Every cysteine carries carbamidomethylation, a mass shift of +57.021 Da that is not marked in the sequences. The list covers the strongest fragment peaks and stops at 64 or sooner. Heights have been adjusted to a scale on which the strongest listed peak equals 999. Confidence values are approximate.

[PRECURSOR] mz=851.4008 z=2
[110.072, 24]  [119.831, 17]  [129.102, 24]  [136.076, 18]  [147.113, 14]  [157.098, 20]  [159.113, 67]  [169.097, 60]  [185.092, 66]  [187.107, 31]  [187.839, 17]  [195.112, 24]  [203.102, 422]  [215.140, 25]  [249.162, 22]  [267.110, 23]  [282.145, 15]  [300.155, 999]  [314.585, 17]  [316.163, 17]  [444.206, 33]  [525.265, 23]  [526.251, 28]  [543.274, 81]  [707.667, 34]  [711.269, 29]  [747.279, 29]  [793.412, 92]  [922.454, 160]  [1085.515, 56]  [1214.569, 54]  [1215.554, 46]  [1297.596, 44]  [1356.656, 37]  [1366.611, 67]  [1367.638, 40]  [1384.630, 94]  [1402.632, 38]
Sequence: SVEQVIHEYETSPPS, probability 0.99
Modifications: none
Calculated monoisotopic mass: 1700.7893 Da
Mass error: -1.3 ppm
Share of listed intensity explained: 84%
Backbone bonds with an ion: 9 of 14
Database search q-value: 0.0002
Taxon: Apis mellifera
Order not shown by the fragments: S1-V2, E3-Q4, I6-H7, T11-S12, P14-S15
Fragment ions: imm. H (110.07); imm. Y (136.08); a2 (159.11); b2-H2O (169.10); y2-H2O (185.09); b2 (187.11); int PP (195.11); y2 (203.10); int HE (267.11); y3-H2O (282.15); y3 (300.16); b4 (444.21); b5-H2O (525.27); b5-NH3 (526.25); b5 (543.27); b7 (793.41); b8 (922.45); b9 (1085.52); b10 (1214.57); b11-H2O (1297.60); b12-H2O (1384.63); b12 (1402.63)

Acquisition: The sample was prepared from Apis mellifera. enzyme=trypsin. Instrument for these spectra: Q Exactive.